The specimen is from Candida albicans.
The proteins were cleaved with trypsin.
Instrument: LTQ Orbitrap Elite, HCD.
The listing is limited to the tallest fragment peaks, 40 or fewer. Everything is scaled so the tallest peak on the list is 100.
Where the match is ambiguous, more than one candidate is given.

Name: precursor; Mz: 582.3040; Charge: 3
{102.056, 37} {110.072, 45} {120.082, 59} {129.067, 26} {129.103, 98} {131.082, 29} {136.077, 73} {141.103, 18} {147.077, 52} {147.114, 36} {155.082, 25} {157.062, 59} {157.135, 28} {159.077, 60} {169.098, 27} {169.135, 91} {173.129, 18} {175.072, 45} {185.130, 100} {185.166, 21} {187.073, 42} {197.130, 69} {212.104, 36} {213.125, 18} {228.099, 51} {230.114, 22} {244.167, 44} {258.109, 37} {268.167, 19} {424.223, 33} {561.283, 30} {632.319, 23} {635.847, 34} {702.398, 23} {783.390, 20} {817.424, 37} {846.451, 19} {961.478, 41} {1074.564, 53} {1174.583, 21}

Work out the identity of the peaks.
147.11 y1
424.22 y4
561.28 y5
632.32 y6
846.45 y8
961.48 y9
1074.56 y10
635.85 y12++
175.07 b2
129.10 y1-H2O
157.06 b2-H2O
228.10 b3-H2O
147.08 a2
212.10 internal-ASA-H2O
230.11 internal-ASA
268.17 internal-APV
110.07 imm H
136.08 imm Y

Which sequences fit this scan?
SSASAAPVIDTLAHGYGK 99%

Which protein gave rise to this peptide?
Large ribosomal subunit protein uL15 (RPL28, A0A1D8PSC5), residues 94 to 111.